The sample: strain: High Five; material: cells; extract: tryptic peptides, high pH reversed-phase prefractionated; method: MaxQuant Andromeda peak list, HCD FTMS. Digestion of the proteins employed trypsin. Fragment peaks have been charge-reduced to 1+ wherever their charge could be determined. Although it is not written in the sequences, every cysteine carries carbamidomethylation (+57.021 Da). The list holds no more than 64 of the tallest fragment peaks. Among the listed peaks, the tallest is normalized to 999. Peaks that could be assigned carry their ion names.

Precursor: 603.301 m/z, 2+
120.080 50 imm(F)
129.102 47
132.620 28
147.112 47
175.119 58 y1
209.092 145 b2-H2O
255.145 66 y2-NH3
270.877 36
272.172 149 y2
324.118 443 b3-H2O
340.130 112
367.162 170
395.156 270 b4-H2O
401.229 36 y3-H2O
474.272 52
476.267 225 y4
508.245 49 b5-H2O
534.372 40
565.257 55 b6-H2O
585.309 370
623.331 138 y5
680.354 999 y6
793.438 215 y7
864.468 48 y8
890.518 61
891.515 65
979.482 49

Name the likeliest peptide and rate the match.
EPDALGFGFPR
Estimated probability: 99%